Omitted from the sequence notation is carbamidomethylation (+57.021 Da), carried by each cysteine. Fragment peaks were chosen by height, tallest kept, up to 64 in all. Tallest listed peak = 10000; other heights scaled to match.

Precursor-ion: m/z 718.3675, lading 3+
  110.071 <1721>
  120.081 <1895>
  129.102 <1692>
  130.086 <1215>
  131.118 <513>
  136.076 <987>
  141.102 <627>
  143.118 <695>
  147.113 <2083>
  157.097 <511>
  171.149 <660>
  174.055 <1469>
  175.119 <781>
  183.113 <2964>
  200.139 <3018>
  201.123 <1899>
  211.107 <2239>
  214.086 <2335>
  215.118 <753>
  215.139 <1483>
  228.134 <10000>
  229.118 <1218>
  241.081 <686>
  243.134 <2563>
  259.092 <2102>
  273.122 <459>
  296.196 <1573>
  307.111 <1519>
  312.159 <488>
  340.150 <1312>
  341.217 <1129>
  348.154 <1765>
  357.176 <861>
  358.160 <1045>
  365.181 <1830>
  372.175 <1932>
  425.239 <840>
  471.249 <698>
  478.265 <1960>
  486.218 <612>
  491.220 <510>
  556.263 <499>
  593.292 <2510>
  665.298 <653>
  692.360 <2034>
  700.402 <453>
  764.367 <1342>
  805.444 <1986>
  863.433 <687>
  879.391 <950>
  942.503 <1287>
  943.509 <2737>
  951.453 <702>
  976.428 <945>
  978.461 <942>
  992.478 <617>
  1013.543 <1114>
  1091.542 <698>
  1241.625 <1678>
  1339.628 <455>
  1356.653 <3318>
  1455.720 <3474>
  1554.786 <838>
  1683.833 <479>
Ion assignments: 147.113 y1 | 365.181 y2 | 478.265 y3 | 593.292 y4 | 692.360 y5 | 805.444 y6 | 942.503 y7 | 1013.543 y8 | 1241.625 y10 | 1356.653 y11 | 1455.720 y12 | 1554.786 y13 | 1683.833 y14 | 228.134 b2 | 341.217 b3 | 129.102 y1-H2O | 130.086 y1-NH3 | 348.154 y2-NH3 | 1339.628 y11-NH3 | 211.107 b2-NH3 | 200.139 a2 | 201.123 int EV-CO | 215.139 int LE-CO | 229.118 int EV | 241.081 int EE-H2O | 243.134 int LE | 259.092 int EE | 340.150 int EEV-H2O | 357.176 int NLE | 358.160 int EEV | 372.175 int LEE | 486.218 int NLEE | 110.071 imm H
Likeliest peptide: INLEEVVDNNAHLVDLW[Dioxidation]K
Certainty: very likely
Not ruled out: none close
PTMs: dioxidation on W17
Error: +0.3 ppm
Explained intensity: 67%
Measured neutral mass: 2152.081 Da
Order taken from the database: I1-N2

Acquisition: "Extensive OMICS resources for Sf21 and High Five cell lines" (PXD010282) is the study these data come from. The study's record names Spodoptera frugiperda and Trichoplusia ni. Recorded for this sample: strain: Sf21; material: cells; extract: tryptic peptides, high pH reversed-phase prefractionated; method: MaxQuant Andromeda peak list, HCD FTMS. The enzyme used for digestion was trypsin. The peak lists were processed by MaxQuant, which moves fragments of known charge to their 1+ m/z.